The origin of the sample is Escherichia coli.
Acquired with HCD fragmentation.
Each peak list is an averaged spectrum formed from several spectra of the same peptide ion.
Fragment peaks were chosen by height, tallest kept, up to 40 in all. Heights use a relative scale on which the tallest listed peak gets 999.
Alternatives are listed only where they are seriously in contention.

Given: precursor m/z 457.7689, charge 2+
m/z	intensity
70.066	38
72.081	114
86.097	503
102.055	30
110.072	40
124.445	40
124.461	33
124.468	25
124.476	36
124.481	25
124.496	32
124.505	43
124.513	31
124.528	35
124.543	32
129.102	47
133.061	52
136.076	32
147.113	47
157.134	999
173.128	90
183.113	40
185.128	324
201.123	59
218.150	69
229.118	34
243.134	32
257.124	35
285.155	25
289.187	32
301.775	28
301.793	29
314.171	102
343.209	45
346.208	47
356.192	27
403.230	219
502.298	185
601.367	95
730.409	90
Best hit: AIEVVGGAAK, very strong
Calculated monoisotopic mass: 913.5233 Da | Cleavages seen: 8 of 9 | Species: Escherichia coli | Order taken from the database: A1-I2
Fragment matches:
y1 147.11
y2 218.15
y3 289.19
y4 346.21
y5 403.23
y6 502.30
y7 601.37
y8 730.41
b2 185.13
b3 314.17
y1-H2O 129.10
y2-NH3 201.12
a2 157.13
int. EV 229.12
int. IE 243.13
int. GGAA 257.12
int. VGGA 285.16
V immonium 72.08
L/I immonium 86.10
E immonium 102.06